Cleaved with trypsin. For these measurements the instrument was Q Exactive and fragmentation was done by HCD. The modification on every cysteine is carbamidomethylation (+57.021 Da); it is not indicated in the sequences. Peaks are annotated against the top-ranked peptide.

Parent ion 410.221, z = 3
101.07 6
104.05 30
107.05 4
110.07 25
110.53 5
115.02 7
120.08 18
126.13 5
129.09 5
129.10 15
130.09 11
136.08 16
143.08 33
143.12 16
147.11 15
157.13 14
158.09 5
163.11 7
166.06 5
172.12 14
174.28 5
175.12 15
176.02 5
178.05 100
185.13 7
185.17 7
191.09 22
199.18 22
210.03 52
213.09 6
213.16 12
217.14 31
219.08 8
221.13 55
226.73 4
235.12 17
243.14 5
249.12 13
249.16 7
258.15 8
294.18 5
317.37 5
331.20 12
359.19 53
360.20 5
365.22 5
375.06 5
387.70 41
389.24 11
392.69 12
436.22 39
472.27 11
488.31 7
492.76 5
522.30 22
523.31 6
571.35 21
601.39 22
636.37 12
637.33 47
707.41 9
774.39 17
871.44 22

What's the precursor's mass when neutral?
The m/z less the proton mass (1.00728), all multiplied by 3, is 1227.641 Da.

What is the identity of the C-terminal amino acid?
The residue is arginine (R).

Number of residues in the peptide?
Number of residues: 10.

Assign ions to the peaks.
175.12 y(1) | 522.30 y(4) | 637.33 y(5) | 774.39 y(6) | 387.70 y(6)^2 | 871.44 y(7) | 436.22 y(7)^2 | 492.76 y(8)^2 | 158.09 y(1)-NH3 | 217.14 a(2) | 104.05 immonium M | 110.07 immonium H | 136.08 immonium Y

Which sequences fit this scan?
MLIPHDAYIR (99%)

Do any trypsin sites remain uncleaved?
Zero.